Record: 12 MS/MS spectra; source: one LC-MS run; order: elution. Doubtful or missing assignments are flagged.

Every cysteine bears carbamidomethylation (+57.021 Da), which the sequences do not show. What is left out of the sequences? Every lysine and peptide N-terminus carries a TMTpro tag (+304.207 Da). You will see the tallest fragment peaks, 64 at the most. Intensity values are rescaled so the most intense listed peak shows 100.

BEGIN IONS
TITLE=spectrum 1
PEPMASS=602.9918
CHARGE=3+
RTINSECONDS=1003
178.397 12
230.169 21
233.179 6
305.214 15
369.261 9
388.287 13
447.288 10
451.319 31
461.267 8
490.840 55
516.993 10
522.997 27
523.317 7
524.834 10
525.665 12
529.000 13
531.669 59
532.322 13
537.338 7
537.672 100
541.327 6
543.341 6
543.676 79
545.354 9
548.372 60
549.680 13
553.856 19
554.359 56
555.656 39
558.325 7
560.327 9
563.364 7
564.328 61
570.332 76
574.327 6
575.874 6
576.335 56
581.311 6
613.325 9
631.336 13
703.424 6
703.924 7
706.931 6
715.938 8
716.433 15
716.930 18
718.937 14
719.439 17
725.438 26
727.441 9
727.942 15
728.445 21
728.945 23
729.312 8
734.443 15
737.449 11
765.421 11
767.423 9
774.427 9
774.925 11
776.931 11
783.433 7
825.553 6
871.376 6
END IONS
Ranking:
* KSS(+79.97)TS(+79.97)PK | medium
* KS(+79.97)STS(+79.97)PK | very low
* KSS(+79.97)T(+79.97)SPK | very low
The site of the modification is ambiguous.
Labelled peaks for the leading candidate:
- 305.214: tag ion
- 369.261: b1^2
- 447.288: b3-H3PO4^2
- 451.319: y1
- 548.372: y2
- 570.332: prec-H3PO4^3
- 581.311: b5-H3PO4^2

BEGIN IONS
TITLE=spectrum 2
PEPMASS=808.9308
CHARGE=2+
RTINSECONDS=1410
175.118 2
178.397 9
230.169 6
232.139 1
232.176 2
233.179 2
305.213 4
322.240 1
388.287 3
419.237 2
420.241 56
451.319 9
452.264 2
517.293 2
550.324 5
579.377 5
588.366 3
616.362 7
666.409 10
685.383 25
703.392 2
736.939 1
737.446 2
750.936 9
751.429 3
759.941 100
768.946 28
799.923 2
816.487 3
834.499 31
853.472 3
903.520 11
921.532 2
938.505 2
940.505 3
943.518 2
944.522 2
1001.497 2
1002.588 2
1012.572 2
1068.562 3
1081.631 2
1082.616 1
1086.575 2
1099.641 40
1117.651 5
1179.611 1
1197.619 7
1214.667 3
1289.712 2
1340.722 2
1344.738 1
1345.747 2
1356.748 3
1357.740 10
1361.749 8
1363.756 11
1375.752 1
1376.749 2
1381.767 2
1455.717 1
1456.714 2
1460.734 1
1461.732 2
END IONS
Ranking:
* DPVS(+79.97)PASQK | high
Calculated monoisotopic mass: 1615.8468 Da; Mass error: +0.2 ppm; Backbone bonds with an ion: 8 of 8; Order taken from the database: none
Labelled peaks:
- 305.213: tag ion
- 420.241: b1
- 451.319: y1
- 452.264: y6-H3PO4^2
- 517.293: b2
- 550.324: y8-H3PO4^2
- 579.377: y2
- 588.366: a3
- 616.362: b3
- 666.409: y3
- 685.383: b4-H3PO4
- 737.446: y4
- 759.941: prec-H3PO4^2
- 799.923: prec-H2O^2
- 816.487: y5-H2O
- 834.499: y5
- 853.472: b6-H3PO4
- 903.520: y6-H3PO4
- 940.505: b7-H3PO4
- 1001.497: y6
- 1002.588: y7-H3PO4
- 1068.562: b8-H3PO4
- 1099.641: y8-H3PO4
- 1179.611: y8-H2O
- 1197.619: y8

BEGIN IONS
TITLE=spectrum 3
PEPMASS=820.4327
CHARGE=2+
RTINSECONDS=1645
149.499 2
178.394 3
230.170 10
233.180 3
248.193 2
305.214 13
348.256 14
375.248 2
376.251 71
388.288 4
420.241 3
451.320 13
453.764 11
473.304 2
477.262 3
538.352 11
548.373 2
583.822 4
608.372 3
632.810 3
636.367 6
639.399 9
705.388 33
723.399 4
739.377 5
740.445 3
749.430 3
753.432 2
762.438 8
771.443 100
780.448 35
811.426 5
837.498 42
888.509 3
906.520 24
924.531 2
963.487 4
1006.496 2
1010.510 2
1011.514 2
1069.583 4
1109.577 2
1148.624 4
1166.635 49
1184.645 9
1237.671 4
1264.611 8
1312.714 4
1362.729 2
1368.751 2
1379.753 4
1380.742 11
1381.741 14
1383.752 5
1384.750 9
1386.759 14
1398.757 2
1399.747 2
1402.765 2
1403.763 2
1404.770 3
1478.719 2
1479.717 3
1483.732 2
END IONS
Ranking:
* APYS(+79.97)PTTSK | high
Calculated monoisotopic mass: 1638.8515 Da; Mass error: -0.4 ppm; Backbone bonds with an ion: 8 of 8; Order taken from the database: none
Labelled peaks:
- 305.214: tag ion
- 348.256: a1
- 376.251: b1
- 451.320: y1
- 453.764: y6-H3PO4^2
- 473.304: b2
- 538.352: y2
- 583.822: y8-H3PO4^2
- 608.372: a3
- 632.810: y8^2
- 636.367: b3
- 639.399: y3
- 705.388: b4-H3PO4
- 740.445: y4
- 771.443: prec-H3PO4^2
- 811.426: prec-H2O^2
- 837.498: y5
- 906.520: y6-H3PO4
- 1069.583: y7-H3PO4
- 1166.635: y8-H3PO4
- 1264.611: y8

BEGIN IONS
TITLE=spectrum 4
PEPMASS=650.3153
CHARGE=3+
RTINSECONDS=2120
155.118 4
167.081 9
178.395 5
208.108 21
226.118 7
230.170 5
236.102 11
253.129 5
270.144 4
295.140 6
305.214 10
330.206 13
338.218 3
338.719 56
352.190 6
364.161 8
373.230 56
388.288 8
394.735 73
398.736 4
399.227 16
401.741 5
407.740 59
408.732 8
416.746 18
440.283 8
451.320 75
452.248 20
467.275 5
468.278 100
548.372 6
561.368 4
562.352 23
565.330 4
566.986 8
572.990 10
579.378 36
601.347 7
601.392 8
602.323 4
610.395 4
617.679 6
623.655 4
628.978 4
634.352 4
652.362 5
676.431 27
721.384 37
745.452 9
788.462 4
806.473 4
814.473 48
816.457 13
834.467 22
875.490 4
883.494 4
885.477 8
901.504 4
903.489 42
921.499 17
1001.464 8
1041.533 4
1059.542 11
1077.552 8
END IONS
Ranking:
* YPSS(+79.97)ISSS(+79.97)PQK | fairly high
Calculated monoisotopic mass: 1947.9241 Da; Mass error: -0.0 ppm; Backbone bonds with an ion: 6 of 10; Order taken from the database: S4-S8
Labelled peaks:
- 226.118: internal PQ
- 305.214: tag ion
- 330.206: y3-NH3^2
- 338.719: y3^2
- 373.230: y4-H3PO4^2
- 416.746: y5-H3PO4^2
- 440.283: a1
- 451.320: y1
- 468.278: b1
- 561.368: y2-H2O
- 562.352: y2-NH3
- 565.330: b2
- 579.378: y2
- 634.352: b3-H2O
- 652.362: b3
- 676.431: y3
- 721.384: b4-H3PO4
- 745.452: y4-H3PO4
- 834.467: b5-H3PO4
- 921.499: b6-H3PO4
- 1001.464: b6-H2O

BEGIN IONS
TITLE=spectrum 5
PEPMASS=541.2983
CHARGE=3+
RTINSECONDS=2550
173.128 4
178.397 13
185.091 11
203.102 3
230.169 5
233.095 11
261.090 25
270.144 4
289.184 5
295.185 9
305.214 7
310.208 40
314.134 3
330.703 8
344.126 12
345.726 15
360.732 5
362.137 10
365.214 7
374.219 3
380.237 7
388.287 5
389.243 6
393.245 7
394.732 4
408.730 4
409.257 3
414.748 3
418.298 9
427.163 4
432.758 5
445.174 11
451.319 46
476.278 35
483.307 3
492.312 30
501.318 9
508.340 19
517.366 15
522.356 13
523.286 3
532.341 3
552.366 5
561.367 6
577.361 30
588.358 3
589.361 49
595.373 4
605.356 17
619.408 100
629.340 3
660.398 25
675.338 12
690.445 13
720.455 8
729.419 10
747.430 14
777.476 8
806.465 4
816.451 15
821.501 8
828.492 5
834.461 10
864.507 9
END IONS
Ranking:
* GNLASSLS(+79.97)GK | high
Calculated monoisotopic mass: 1620.8733 Da; Mass error: -0.2 ppm; Backbone bonds with an ion: 8 of 9; Order taken from the database: G1-N2
Labelled peaks:
- 289.184: y3-H3PO4^2
- 305.214: tag ion
- 345.726: y4-H3PO4^2
- 389.243: y5-H3PO4^2
- 432.758: y6-H3PO4^2
- 451.319: y1
- 476.278: b2
- 508.340: y2
- 561.367: a3
- 577.361: y3-H3PO4
- 589.361: b3
- 660.398: b4
- 675.338: y3
- 690.445: y4-H3PO4
- 729.419: b5-H2O
- 747.430: b5
- 777.476: y5-H3PO4
- 806.465: a6
- 816.451: b6-H2O
- 834.461: b6
- 864.507: y6-H3PO4

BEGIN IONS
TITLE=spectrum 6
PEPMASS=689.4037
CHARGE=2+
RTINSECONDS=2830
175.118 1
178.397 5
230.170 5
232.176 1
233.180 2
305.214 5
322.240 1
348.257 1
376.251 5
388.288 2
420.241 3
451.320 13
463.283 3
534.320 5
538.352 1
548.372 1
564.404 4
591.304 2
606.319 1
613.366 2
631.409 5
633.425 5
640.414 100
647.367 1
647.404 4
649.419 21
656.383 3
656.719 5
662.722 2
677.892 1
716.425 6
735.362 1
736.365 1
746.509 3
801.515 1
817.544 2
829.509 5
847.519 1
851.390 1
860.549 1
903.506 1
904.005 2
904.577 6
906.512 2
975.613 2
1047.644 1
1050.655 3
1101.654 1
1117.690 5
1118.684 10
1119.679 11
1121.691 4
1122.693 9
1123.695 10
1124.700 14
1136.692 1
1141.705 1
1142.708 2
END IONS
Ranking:
* ASAIS(+79.97)IK | high
Calculated monoisotopic mass: 1376.7926 Da; Mass error: +0.2 ppm; Backbone bonds with an ion: 6 of 6; Order taken from the database: none
Labelled peaks:
- 305.214: tag ion
- 348.257: a1
- 376.251: b1
- 451.320: y1
- 463.283: b2
- 534.320: b3
- 564.404: y2
- 633.425: y3-H3PO4
- 640.414: prec-H3PO4^2
- 647.404: b4
- 716.425: b5-H3PO4
- 746.509: y4-H3PO4
- 817.544: y5-H3PO4
- 829.509: b6-H3PO4
- 904.577: y6-H3PO4

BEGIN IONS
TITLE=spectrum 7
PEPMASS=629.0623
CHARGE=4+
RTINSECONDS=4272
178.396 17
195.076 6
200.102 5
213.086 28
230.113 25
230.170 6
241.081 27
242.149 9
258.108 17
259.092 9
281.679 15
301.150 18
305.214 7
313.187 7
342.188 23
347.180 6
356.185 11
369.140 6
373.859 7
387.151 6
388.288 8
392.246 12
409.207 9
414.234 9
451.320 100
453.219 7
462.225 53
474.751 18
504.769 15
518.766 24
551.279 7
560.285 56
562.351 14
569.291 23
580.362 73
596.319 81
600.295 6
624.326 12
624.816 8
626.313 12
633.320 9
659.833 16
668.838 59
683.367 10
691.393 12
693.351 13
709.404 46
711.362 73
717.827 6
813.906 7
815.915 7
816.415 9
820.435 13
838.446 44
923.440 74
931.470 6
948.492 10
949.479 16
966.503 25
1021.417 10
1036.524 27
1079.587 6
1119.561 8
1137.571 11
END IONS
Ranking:
* SYS(+79.97)SPDITQAIQEEEK | low
* SYSS(+79.97)PDITQAIQEEEK | low
The site of the modification is ambiguous.
Labelled peaks for the leading candidate:
- 200.102: internal QA
- 213.086: internal PD
- 230.113: internal TQ
- 241.081: internal EE-H2O
- 242.149: internal IQ
- 258.108: internal QE
- 259.092: internal EE
- 281.679: y2-H2O^2
- 301.150: internal TQA
- 305.214: tag ion
- 313.187: internal QAI
- 369.140: internal QEE-H2O
- 387.151: internal QEE
- 392.246: b1
- 414.234: internal ITQA
- 451.320: y1
- 474.751: y5-H2O^2
- 562.351: y2-H2O
- 580.362: y2
- 624.326: b3-H3PO4
- 626.313: internal PDITQA
- 691.393: y3-H2O
- 709.404: y3
- 711.362: b4-H3PO4
- 820.435: y4-H2O
- 838.446: y4
- 923.440: b6-H3PO4
- 948.492: y5-H2O
- 949.479: y5-NH3
- 966.503: y5
- 1021.417: b6
- 1036.524: b7-H3PO4
- 1079.587: y6
- 1137.571: b8-H3PO4

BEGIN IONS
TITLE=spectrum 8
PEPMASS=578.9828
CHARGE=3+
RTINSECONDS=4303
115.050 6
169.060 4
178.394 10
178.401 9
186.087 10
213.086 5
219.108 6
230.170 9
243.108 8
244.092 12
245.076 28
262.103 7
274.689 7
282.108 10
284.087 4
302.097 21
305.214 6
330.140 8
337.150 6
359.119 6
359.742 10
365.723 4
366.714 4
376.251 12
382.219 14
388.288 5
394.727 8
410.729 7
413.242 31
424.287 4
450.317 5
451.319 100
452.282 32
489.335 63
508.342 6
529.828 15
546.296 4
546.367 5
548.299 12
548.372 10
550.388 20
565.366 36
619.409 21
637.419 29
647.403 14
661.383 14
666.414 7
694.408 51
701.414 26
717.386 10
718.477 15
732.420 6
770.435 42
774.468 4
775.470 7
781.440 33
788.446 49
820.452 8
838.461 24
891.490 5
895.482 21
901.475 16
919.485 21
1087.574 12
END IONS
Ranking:
* ALPDSMVS(+79.97)VK | high
Calculated monoisotopic mass: 1733.9284 Da; Mass error: -1.1 ppm; Backbone bonds with an ion: 8 of 9; Order taken from the database: P3-D4
Labelled peaks:
- 213.086: internal PD
- 305.214: tag ion
- 359.742: y4-H3PO4^2
- 376.251: b1
- 451.319: y1
- 489.335: b2
- 550.388: y2
- 619.409: y3-H3PO4
- 701.414: b4
- 717.386: y3
- 718.477: y4-H3PO4
- 770.435: b5-H2O
- 788.446: b5
- 891.490: a6
- 901.475: b6-H2O
- 919.485: b6
- 1087.574: b8-H3PO4

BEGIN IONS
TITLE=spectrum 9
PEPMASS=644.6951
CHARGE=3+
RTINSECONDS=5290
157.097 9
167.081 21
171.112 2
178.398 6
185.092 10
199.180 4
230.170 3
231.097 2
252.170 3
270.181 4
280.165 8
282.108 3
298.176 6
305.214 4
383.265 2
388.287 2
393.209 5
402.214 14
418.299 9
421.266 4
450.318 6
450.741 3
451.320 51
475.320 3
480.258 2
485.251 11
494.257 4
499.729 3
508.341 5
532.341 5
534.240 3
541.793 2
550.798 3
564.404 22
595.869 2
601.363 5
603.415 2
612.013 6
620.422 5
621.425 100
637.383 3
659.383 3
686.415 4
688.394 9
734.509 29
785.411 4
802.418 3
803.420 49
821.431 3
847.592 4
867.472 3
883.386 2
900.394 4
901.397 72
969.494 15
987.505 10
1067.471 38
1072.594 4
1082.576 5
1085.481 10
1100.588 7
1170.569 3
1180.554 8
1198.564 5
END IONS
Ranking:
* LNS(+79.97)SDPSLIGLK | medium
* LNSS(+79.97)DPSLIGLK | very low
The site of the modification is ambiguous.
Labelled peaks for the leading candidate:
- 157.097: internal PS-CO
- 167.081: internal PS-H2O
- 171.112: internal IG
- 185.092: internal PS
- 280.165: internal PSL-H2O
- 298.176: internal PSL
- 305.214: tag ion
- 418.299: b1
- 451.320: y1
- 532.341: b2
- 564.404: y2
- 601.363: b3-H3PO4
- 603.415: y3-H2O
- 621.425: y3
- 688.394: b4-H3PO4
- 734.509: y4
- 803.420: b5-H3PO4
- 847.592: y5
- 883.386: b5-H2O
- 901.397: b5
- 987.505: b7-H3PO4
- 1067.471: b7-H2O
- 1085.481: b7
- 1100.588: b8-H3PO4
- 1170.569: a8
- 1180.554: b8-H2O
- 1198.564: b8

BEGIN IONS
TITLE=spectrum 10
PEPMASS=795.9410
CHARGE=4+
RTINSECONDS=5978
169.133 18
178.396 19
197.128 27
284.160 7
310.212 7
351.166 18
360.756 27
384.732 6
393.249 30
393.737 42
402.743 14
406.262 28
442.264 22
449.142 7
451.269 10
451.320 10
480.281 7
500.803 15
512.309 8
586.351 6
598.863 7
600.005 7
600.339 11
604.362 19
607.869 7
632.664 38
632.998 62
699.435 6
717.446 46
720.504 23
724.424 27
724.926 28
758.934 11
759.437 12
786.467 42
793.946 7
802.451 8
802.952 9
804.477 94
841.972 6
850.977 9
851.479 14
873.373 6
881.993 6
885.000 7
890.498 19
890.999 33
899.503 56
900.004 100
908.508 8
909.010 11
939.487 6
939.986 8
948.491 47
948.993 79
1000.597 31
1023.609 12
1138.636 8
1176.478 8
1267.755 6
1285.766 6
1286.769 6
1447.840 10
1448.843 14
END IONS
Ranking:
* TPTISPVITAPPSS(+79.97)PVLDTSDIRK | fairly high
Calculated monoisotopic mass: 3179.7340 Da; Mass error: +0.3 ppm; Backbone bonds with an ion: 11 of 23; Order taken from the database: P2-T3, P6-V7, I8-A10, P11-S14, P15-L17, T19-D21, I22-R23
Labelled peaks:
- 169.133: internal PV-CO
- 197.128: internal PV
- 284.160: internal SPV
- 310.212: internal PVI
- 360.756: y3^2
- 406.262: b1
- 449.142: internal PPSS(+79.97)
- 451.320: y1
- 512.309: y6^2
- 586.351: b3-H2O
- 604.362: b3
- 632.664: y14^3
- 632.998: y14^3 iso1
- 699.435: b4-H2O
- 717.446: b4
- 720.504: y3
- 724.424: y10^2
- 724.926: y10^2 iso1
- 758.934: y11-H3PO4^2
- 759.437: y11-H3PO4^2 iso1
- 786.467: b5-H2O
- 802.451: y12-H3PO4^2
- 802.952: y12-H3PO4^2 iso1
- 804.477: b5
- 850.977: y13-H3PO4^2
- 851.479: y13-H3PO4^2 iso1
- 899.503: y14-H3PO4^2
- 900.004: y14-H3PO4^2 iso1
- 939.487: y14-H2O^2
- 939.986: y14-NH3^2
- 948.491: y14^2
- 948.993: y14^2 iso1
- 1000.597: b7
- 1023.609: y6
- 1138.636: y7
- 1267.755: b10-H2O
- 1285.766: b10
- 1286.769: b10 iso1
- 1447.840: y10
- 1448.843: y10 iso1

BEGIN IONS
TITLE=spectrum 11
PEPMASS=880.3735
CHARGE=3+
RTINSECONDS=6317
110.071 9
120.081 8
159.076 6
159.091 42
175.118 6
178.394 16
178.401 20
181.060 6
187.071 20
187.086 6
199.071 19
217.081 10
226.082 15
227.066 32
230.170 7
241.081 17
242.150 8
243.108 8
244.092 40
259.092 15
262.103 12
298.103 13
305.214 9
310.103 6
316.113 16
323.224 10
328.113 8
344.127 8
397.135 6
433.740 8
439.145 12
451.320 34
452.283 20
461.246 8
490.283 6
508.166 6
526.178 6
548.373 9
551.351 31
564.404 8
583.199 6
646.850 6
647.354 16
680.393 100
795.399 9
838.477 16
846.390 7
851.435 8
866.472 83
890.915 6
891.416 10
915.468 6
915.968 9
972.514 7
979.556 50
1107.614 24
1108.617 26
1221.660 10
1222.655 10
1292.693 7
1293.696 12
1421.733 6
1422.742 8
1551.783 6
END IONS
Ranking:
* FVEWLQNAEEESES(+79.97)EGEEN | low
* FVEWLQNAEEES(+79.97)ESEGEEN | low
The site of the modification is ambiguous.
Labelled peaks for the leading candidate:
- 120.081: imm(F)
- 159.076: internal EG-CO
- 159.091: imm(W)
- 187.071: internal EG
- 199.071: internal ES-H2O
- 217.081: internal ES
- 241.081: internal EE-H2O
- 242.150: internal LQ
- 243.108: internal QN
- 244.092: y2-H2O
- 259.092: internal EE
- 262.103: y2
- 298.103: internal EGE-H2O
- 305.214: tag ion
- 316.113: internal EGE
- 452.283: b1
- 551.351: b2
- 680.393: b3
- 838.477: a4
- 866.472: b4
- 979.556: b5
- 1107.614: b6
- 1108.617: b6 iso1
- 1221.660: b7
- 1222.655: b7 iso1
- 1292.693: b8
- 1421.733: b9
- 1422.742: b9 iso1

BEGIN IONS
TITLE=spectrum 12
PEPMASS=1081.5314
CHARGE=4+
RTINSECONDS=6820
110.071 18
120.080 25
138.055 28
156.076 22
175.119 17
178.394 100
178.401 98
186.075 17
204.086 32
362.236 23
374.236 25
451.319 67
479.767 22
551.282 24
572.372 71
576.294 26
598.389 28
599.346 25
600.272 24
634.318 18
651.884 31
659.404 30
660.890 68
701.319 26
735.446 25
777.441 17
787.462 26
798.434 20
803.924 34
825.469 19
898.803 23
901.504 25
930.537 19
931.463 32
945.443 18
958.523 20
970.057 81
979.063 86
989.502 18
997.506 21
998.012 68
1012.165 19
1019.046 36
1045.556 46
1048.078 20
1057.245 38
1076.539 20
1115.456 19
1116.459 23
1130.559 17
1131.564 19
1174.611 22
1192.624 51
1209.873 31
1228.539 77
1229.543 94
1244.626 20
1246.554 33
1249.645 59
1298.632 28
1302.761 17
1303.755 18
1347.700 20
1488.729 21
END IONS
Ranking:
* GPLSQNGSFGPS(+79.97)PVSGGECS(+79.97)PPLTVEPPVRPLSATLNR | low
* GPLSQNGSFGPSPVS(+79.97)GGECS(+79.97)PPLTVEPPVRPLSATLNR | very low
* GPLSQNGSFGPS(+79.97)PVS(+79.97)GGECSPPLTVEPPVRPLSATLNR | very low
The site of the modification is ambiguous.
Labelled peaks for the leading candidate:
- 120.080: imm(F)
- 175.119: y1
- 362.236: b1
- 572.372: b3
- 651.884: y12-H2O^2
- 659.404: b4
- 660.890: y12^2
- 787.462: b5
- 825.469: y15^2
- 901.504: b6
- 930.537: y17^2
- 958.523: b7
- 970.057: y18-H2O^2
- 979.063: y18^2
- 1045.556: b8
- 1174.611: b9-H2O
- 1192.624: b9
- 1249.645: b10
- 1298.632: y24-H2O^2
- 1302.761: y12-H2O
- 1303.755: y12-NH3
- 1488.729: y28-H3PO4^2

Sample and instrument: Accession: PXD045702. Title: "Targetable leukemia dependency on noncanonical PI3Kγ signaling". Species: Homo sapiens. Sample conditions: extract: phosphopeptide enrichment (Fe-NTA). Digestion was done with trypsin. Instrument and fragmentation method: Orbitrap Fusion Lumos, HCD.